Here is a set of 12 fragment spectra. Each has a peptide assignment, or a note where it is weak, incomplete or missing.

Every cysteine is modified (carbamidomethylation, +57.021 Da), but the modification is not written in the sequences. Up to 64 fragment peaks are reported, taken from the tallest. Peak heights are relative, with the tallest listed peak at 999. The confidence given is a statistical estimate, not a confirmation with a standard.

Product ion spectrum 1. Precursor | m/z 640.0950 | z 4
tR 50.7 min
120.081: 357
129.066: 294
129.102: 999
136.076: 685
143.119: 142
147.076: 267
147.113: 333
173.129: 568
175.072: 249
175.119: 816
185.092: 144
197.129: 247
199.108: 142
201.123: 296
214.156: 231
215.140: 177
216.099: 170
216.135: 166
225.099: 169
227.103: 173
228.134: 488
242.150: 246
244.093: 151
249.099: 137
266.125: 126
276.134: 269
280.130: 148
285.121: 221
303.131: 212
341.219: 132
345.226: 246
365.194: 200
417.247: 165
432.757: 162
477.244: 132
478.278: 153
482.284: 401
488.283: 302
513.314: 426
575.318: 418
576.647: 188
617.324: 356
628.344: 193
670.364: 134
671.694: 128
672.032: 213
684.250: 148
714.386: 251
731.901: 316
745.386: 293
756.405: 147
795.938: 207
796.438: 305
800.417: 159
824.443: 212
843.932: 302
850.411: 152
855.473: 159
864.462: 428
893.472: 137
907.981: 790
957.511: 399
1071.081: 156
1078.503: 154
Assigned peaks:
- y1, 147.113
- y6++, 432.757
- y12++, 731.901
- y13++, 795.938
- y14++, 864.462
- y14+++, 576.647
- y15++, 907.981
- y16++, 957.511
- y17+++, 671.694
- y19++, 1071.081
- y19+++, 714.386
- b2, 175.072
- b3, 303.131
- y1-H2O, 129.102
- y14-H2O++, 855.473
- b3-H2O, 285.121
- a2, 147.076
- internal-GAV, 228.134
- internal-IGA, 242.150
- internal-IGAV, 341.219
- immonium Y, 136.076
- y17+++ M+1, 672.032
- y13++ M+1, 796.438
Assignment: SSQIGAVVSHQSSVIPDREYLRK isolated at M+1 (prob. 90%)
Chemical formula: C110H182N34O36

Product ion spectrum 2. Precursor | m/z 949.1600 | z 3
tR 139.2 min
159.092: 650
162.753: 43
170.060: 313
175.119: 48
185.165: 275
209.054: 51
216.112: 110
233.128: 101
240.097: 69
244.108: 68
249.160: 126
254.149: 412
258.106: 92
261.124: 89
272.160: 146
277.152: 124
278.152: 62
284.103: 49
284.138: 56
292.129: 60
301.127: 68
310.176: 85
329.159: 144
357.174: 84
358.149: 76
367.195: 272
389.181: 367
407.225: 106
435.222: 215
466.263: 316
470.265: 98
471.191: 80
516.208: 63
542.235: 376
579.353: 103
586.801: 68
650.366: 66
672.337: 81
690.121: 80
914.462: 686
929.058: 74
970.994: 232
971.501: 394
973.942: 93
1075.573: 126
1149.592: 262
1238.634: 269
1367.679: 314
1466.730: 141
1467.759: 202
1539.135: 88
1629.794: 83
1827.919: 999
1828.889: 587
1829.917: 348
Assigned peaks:
- y9, 1075.573
- y10, 1238.634
- y11, 1367.679
- y12, 1466.730
- y13, 1629.794
- y15, 1827.919
- y15++, 914.462
- y16++, 970.994
- b3, 272.160
- b4, 435.222
- y8-NH3, 971.501
- b3-H2O, 254.149
- a4, 407.225
- internal-VEQ, 357.174
Assignment: GTLYIVEQIPTYVEYSEQTDVLRK isolated at M+1 (prob. 85%); GTLYIVEQ(deam)IPTYVEYSEQTDVLRK (prob. 5%)
The extra dalton could be deamidation or an isotope peak.
Chemical formula: C129H202N30O42

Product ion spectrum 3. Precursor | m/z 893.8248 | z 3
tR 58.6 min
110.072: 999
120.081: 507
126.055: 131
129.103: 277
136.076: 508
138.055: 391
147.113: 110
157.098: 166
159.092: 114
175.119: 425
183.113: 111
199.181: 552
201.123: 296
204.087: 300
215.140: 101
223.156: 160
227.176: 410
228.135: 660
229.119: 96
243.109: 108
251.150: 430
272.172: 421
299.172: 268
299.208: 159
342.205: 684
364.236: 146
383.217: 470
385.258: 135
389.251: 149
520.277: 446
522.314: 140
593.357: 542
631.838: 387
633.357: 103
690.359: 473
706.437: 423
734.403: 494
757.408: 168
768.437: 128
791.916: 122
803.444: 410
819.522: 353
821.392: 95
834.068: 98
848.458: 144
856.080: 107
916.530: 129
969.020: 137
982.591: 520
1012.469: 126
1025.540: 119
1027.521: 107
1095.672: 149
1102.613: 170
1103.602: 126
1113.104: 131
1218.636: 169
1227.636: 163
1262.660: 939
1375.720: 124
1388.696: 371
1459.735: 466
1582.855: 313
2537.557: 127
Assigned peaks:
- y1, 175.119
- y2, 272.172
- y3, 385.258
- y4, 522.314
- y5, 593.357
- y6, 706.437
- y7, 819.522
- y8, 982.591
- y9, 1095.672
- y12++, 734.403
- y13++, 791.916
- y14++, 848.458
- b2, 227.176
- b3, 342.205
- y21-NH3++, 1218.636
- a2, 199.181
- internal-LS-H2O, 183.113
- internal-LS, 201.123
- internal-HL-CO, 223.156
- internal-LD, 229.119
- internal-NQ, 243.109
- internal-HL, 251.150
- immonium H, 110.072
- immonium Y, 136.076
Assignment: LLDLSSNQLIDEN(deam)QLYLIAHLPR (prob. 50%); LLDLSSNQLIDENQ(deam)LYLIAHLPR (prob. 40%)
The doubt is over which residue is modified.

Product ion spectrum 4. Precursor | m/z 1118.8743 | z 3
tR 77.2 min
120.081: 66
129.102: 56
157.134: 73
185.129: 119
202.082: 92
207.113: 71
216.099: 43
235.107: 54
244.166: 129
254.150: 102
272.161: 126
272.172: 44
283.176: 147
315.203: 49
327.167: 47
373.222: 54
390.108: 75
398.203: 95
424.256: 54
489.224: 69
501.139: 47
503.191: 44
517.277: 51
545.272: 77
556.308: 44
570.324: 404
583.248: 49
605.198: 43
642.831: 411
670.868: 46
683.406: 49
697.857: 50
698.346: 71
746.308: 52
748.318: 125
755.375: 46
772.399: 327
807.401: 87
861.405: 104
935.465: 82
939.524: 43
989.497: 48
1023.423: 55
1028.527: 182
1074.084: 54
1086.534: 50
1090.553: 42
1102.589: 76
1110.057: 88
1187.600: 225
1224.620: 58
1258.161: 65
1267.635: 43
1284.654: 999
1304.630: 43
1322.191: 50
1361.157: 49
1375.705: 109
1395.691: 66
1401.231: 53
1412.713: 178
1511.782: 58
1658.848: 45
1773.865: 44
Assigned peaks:
- y2, 272.172
- y4, 489.224
- y6, 748.318
- y7, 861.405
- y8, 989.497
- y9, 1090.553
- y10, 1187.600
- y11, 1284.654
- y11++, 642.831
- y12, 1412.713
- y13, 1511.782
- y14, 1658.848
- y15, 1773.865
- y18++, 1028.527
- y19++, 1110.057
- y23++, 1361.157
- b2, 185.129
- b3, 272.161
- b9, 1023.423
- y11-NH3, 1267.635
- y12-NH3, 1395.691
- y12-H2O++, 697.857
- y12-NH3++, 698.346
- b3-H2O, 254.150
- a2, 157.134
- a3, 244.166
- internal-SF-CO, 207.113
- internal-SQ, 216.099
- internal-SF, 235.107
- internal-PGK, 283.176
- internal-NCD, 390.108
- internal-PGKD, 398.203
- internal-PPTK, 424.256
- internal-NCDI, 503.191
- internal-PGKDF, 545.272
- immonium F, 120.081
Assignment: IASFSQNCDIYPGKDFVQPPTKICVGCPR (prob. 99%)
Chemical formula: C147H228N40O44S3
Mass error: +0.5 ppm

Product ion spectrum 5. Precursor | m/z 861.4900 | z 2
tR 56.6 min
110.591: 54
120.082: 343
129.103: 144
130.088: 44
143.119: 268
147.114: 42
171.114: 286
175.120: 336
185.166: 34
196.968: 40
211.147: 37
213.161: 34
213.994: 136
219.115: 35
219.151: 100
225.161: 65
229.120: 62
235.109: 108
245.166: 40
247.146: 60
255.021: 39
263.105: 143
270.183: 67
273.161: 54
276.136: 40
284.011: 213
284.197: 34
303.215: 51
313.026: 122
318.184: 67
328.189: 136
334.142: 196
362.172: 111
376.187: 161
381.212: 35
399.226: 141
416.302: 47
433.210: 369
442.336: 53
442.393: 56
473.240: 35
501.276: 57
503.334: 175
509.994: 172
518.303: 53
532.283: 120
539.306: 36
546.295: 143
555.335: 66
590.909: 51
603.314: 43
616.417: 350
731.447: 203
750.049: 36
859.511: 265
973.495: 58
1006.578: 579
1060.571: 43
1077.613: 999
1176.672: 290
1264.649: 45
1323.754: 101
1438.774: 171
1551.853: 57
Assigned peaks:
- y1, 175.120
- y2, 303.215
- y3, 416.302
- y4, 503.334
- y5, 616.417
- y6, 731.447
- y7, 859.511
- y8, 1006.578
- y9, 1077.613
- y9++, 539.306
- y10, 1176.672
- y11, 1323.754
- y12, 1438.774
- y13, 1551.853
- b2, 171.114
- b3, 284.197
- b4, 399.226
- b5, 546.295
- y9-NH3, 1060.571
- b4-H2O, 381.212
- a2, 143.119
- a5, 518.303
- internal-VI-CO, 185.166
- internal-VI, 213.161
- internal-AF, 219.115
- internal-FV-CO, 219.151
- internal-ID, 229.120
- internal-DF-CO, 235.109
- internal-FV, 247.146
- internal-DF, 263.105
- internal-FQ, 276.136
- internal-FVA, 318.184
- internal-VID, 328.189
- internal-DFV, 362.172
- internal-IDF, 376.187
- internal-DFVA, 433.210
- immonium F, 120.082
Assignment: AVIDFVAFQDISIKR (prob. 99%)
Chemical formula: C80H128N20O22
Mass error: +8.3 ppm

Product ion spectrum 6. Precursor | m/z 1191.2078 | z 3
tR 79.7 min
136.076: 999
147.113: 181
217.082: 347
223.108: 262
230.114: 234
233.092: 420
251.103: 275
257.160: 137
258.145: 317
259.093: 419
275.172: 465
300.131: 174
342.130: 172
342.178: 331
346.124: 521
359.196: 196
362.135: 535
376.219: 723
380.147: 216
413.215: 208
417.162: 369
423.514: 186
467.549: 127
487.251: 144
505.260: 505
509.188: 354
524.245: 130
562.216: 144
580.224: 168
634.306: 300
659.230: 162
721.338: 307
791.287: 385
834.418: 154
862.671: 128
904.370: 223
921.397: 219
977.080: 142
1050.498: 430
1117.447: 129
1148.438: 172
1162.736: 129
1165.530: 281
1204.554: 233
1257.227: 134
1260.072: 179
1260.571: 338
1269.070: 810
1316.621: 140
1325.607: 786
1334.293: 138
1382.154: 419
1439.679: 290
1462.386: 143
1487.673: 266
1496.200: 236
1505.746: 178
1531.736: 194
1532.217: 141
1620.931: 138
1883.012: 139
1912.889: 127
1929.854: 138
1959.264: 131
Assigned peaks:
- y1, 147.113
- y2, 275.172
- y3, 376.219
- y4, 505.260
- y5, 634.306
- y6, 721.338
- y7, 834.418
- y9, 1050.498
- y10, 1165.530
- y14, 1505.746
- y21++, 1204.554
- y22++, 1269.070
- y24++, 1382.154
- y26++, 1496.200
- b2, 251.103
- b3, 380.147
- b4, 509.188
- b5, 580.224
- b8, 921.397
- y2-H2O, 257.160
- y2-NH3, 258.145
- y3-NH3, 359.196
- y4-H2O, 487.251
- y22-H2O++, 1260.072
- y22-NH3++, 1260.571
- y23-H2O++, 1316.621
- y26-NH3++, 1487.673
- b2-H2O, 233.092
- b3-H2O, 362.135
- b5-H2O, 562.216
- b7-NH3, 791.287
- b8-NH3, 904.370
- a2, 223.108
- internal-SE, 217.082
- internal-TQ, 230.114
- internal-EE, 259.093
- internal-ANN, 300.131
- internal-NNL, 342.178
- internal-SEE, 346.124
- internal-ANNL, 413.215
- internal-SEEA, 417.162
- immonium Y, 136.076
Assignment: YSEEANNLIEECEQAERLGAVDESLSEETQK isolated at M+1 (prob. 90%)
Chemical formula: C146H232N40O62S

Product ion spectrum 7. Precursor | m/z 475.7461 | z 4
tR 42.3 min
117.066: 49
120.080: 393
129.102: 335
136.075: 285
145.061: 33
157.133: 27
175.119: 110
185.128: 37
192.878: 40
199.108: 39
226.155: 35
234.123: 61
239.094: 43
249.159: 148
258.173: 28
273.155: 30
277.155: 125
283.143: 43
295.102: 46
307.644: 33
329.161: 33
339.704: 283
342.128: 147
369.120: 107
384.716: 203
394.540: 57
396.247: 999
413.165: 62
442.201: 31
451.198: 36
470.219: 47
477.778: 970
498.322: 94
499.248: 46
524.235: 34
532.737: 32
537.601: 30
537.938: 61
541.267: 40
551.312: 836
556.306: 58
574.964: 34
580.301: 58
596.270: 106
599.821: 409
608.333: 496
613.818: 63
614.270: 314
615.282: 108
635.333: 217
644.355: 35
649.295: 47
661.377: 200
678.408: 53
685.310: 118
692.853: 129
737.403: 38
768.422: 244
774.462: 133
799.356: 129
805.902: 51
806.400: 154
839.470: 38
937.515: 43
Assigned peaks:
- y1, 175.119
- y4++, 258.173
- y5, 678.408
- y5++, 339.704
- y6++, 396.247
- y7++, 477.778
- y8++, 551.312
- y9++, 608.333
- b2, 145.061
- b3, 273.155
- b5, 499.248
- b6, 614.270
- b6++, 307.644
- b7, 685.310
- b8, 799.356
- y4-NH3, 498.322
- y5-NH3, 661.377
- y6-NH3, 774.462
- y7-NH3, 937.515
- y9-NH3++, 599.821
- y10-NH3++, 635.333
- y11-NH3++, 692.853
- y13-NH3++, 805.902
- b6-H2O, 596.270
- a2, 117.066
- internal-KP, 226.155
- internal-YL-CO, 249.159
- internal-YL, 277.155
- internal-PED, 342.128
- internal-PEDA, 413.165
- internal-KPED, 470.219
- immonium F, 120.080
- immonium Y, 136.075
Assignment: GSKPEDANFYLYLRAR (prob. 99%)
Chemical formula: C86H130N24O25
Mass error: -4.5 ppm

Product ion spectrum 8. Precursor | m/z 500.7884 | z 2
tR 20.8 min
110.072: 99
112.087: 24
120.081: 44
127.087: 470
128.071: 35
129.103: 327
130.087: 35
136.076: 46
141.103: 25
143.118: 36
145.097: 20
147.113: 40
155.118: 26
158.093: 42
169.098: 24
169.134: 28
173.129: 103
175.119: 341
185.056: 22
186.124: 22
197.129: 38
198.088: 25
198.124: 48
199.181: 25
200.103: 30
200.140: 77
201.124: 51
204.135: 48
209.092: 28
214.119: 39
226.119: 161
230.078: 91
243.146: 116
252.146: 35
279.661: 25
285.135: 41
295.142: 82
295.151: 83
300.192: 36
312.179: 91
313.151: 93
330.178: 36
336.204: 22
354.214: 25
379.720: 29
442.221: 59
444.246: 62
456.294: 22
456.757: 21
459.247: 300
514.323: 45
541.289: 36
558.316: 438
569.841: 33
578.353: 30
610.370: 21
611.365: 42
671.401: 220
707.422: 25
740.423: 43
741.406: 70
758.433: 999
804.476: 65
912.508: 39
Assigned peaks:
- y1, 175.119
- y2, 312.179
- y3, 459.247
- y4, 558.316
- y4++, 279.661
- y5, 671.401
- y5++, 336.204
- y6, 758.433
- y6++, 379.720
- b2, 243.146
- b3, 330.178
- y1-NH3, 158.093
- y2-NH3, 295.151
- y3-NH3, 442.221
- y4-NH3, 541.289
- y6-H2O, 740.423
- y6-NH3, 741.406
- b2-NH3, 226.119
- b3-NH3, 313.151
- internal-SI-CO, 173.129
- internal-SI, 201.124
- internal-FH, 285.135
- internal-SIV, 300.192
- immonium H, 110.072
- immonium R-NH3, 112.087
- immonium F, 120.081
Assignment: (carb)-AKSIVFHR (prob. 95%)
Chemical formula: C45H73N15O11
Mass error: +0.8 ppm

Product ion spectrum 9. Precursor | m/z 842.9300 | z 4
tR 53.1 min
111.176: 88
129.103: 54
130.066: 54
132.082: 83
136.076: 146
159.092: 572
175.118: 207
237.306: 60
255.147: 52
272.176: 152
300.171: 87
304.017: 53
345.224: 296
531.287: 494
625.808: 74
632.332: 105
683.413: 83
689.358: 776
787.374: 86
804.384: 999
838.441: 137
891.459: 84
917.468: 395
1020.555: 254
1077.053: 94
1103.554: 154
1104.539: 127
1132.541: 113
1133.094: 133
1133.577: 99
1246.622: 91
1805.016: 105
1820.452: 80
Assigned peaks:
- y1, 175.118
- y3, 345.224
- y5, 531.287
- y6, 632.332
- y7, 689.358
- y8, 804.384
- y9, 917.468
- y10, 1103.554
- b9, 1020.555
- b19++, 1077.053
- b20++, 1133.577
- internal-IW-CO, 272.176
- internal-IW, 300.171
- immonium Y, 136.076
- immonium W, 159.092
Assignment: GIKQVYMSLPQGEKVQ(deam)AMYIWIDGTGEGLR (prob. 40%); GIKQVYMSLPQ(deam)GEKVQAMYIWIDGTGEGLR (prob. 35%); GIKQVYMSLPQGEKVQAMYIWIDGTGEGLR isolated at M+1 (prob. 15%)

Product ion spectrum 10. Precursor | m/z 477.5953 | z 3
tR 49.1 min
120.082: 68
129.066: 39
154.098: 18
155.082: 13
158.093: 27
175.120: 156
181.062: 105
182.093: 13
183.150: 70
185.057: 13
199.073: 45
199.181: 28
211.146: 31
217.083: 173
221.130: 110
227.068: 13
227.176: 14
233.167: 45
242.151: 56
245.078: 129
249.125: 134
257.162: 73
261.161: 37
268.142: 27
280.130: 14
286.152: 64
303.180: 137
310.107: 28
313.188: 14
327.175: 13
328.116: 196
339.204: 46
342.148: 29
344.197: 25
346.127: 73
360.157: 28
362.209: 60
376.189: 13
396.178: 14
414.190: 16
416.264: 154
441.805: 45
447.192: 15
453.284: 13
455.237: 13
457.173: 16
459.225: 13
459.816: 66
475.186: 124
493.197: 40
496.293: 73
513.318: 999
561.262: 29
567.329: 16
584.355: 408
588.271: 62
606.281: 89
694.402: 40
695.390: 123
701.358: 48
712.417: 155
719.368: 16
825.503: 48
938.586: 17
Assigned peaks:
- y1, 175.120
- y2, 303.180
- y3, 416.264
- y4, 513.318
- y4++, 257.162
- y5, 584.355
- y6, 712.417
- y7, 825.503
- y8, 938.586
- b2, 245.078
- b3, 346.127
- b4, 493.197
- b5, 606.281
- b6, 719.368
- y1-NH3, 158.093
- y2-NH3, 286.152
- y4-NH3, 496.293
- y5-NH3, 567.329
- y6-NH3, 695.390
- b2-H2O, 227.068
- b3-H2O, 328.116
- b4-H2O, 475.186
- b5-H2O, 588.271
- b6-H2O, 701.358
- a2, 217.083
- internal-PL-CO, 183.150
- internal-LL-CO, 199.181
- internal-PL, 211.146
- internal-TF-CO, 221.130
- internal-LL, 227.176
- internal-FL-CO, 233.167
- internal-LQ, 242.151
- internal-TF, 249.125
- internal-FL, 261.161
- internal-LQA, 313.188
- internal-PLQ, 339.204
- internal-TFL-H2O, 344.197
- internal-TFL, 362.209
- immonium F, 120.082
Assignment: DETFLLQAPLQR (prob. 99%)
Chemical formula: C64H103N17O20
Mass error: +5.3 ppm

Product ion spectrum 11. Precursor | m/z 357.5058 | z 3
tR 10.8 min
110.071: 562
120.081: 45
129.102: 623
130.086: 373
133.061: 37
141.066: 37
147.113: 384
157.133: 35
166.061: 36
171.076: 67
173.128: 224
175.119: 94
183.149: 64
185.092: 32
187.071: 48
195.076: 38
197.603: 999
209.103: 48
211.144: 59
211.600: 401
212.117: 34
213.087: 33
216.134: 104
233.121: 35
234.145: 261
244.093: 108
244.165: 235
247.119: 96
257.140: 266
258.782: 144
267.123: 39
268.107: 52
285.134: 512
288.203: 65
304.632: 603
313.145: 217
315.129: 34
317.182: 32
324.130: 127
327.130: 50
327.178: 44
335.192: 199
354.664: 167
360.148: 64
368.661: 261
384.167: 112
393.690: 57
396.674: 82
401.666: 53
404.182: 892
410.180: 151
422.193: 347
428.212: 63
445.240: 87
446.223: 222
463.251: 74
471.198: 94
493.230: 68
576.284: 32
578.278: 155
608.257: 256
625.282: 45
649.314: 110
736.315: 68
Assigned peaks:
- y1, 147.113
- y2, 234.145
- y3, 335.192
- y4, 463.251
- y5, 578.278
- y6, 649.314
- y7++, 393.690
- b2, 285.134
- b3, 422.193
- b3++, 211.600
- b4, 493.230
- b4++, 247.119
- b5, 608.257
- b5++, 304.632
- b6, 736.315
- b6++, 368.661
- y1-H2O, 129.102
- y1-NH3, 130.086
- y2-H2O, 216.134
- y3-H2O, 317.182
- y4-H2O, 445.240
- y4-NH3, 446.223
- b2-H2O, 267.123
- b3-H2O, 404.182
- b6-NH3++, 360.148
- b7-H2O++, 410.180
- a2, 257.140
- internal-AN(deam), 187.071
- internal-HA, 209.103
- internal-N(deam)Q, 244.093
- internal-AN(deam)Q, 315.129
- internal-HAN(deam), 324.130
- internal-FHAN(deam), 471.198
- immonium H, 110.071
- immonium F, 120.081
Assignment: HFHAN(deam)QTSK (prob. 99%)
Chemical formula: C46H67N15O15
Mass error: +1.4 ppm

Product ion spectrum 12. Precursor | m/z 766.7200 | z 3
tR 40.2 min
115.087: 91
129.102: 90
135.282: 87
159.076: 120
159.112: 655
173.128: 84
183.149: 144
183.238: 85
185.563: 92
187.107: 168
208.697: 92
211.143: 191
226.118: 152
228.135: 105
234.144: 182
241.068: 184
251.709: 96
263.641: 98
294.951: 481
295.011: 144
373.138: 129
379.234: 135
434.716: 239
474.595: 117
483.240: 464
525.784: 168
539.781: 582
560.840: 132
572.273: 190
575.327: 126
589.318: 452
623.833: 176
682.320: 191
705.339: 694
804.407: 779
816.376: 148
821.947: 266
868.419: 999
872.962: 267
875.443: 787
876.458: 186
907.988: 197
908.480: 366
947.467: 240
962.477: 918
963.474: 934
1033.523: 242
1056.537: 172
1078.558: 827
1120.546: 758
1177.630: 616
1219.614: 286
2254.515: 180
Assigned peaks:
- y2, 234.144
- y6, 705.339
- y7, 804.407
- y8, 875.443
- y9, 962.477
- y10, 1033.523
- y11, 1120.546
- y12, 1219.614
- b2, 187.107
- b5, 572.273
- b8, 868.419
- b8++, 434.716
- b9++, 483.240
- b10, 1078.558
- b10++, 539.781
- b11, 1177.630
- b11++, 589.318
- y1-H2O, 129.102
- b9-H2O, 947.467
- b12-H2O++, 623.833
- a2, 159.112
- internal-SA, 159.076
- internal-PL-CO, 183.149
- internal-PL, 211.143
- internal-PQ, 226.118
- y9 M+1, 963.474
Assignment: SVDNRPQAPLVSASAVNEEVSK isolated at M+1 (prob. 90%)
Chemical formula: C96H161N29O36

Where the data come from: The biological source of the sample is Homo sapiens. Digestion was done with trypsin. Fragment ions were generated by HCD.